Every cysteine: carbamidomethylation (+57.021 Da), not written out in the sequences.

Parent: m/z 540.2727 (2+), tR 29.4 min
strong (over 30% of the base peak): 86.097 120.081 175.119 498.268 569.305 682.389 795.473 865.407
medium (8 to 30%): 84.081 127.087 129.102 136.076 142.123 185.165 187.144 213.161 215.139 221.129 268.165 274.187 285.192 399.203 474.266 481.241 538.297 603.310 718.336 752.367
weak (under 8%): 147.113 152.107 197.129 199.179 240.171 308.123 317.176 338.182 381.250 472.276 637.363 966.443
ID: LTFDEAEVR, probability 0.99
Calculated monoisotopic mass: 1078.5295 Da | Precursor mass error: +1.3 ppm | Intensity explained: 39% | Bonds covered: 6 of 8 | Protein match: Vinculin (Vcl, Q64727) | Protein positions: 124-132 | Taxon: Mus musculus | Neutral mass: 1078.531 Da | Termini: one end was not made by the enzyme | Residues the ladder does not order: L1-T2, A6-E7
Fragment annotation:
ion	m/z
imm(L/I)	86.097
imm(F)	120.081
y1+	175.119
y7+	865.407
y5+	603.310
y6+	718.336
a2+	187.144
y2+	274.187
y4+	474.266
b2+	215.139
b2-H2O+	197.129

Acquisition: Sample organism: Mus musculus. Conditions of this sample: strain: C57BL/6; material: knee joint cartilage; health: osteoarthritis (anterior cruciate ligament transection). The enzyme used for digestion was trypsin. Instrument | Q Exactive HF.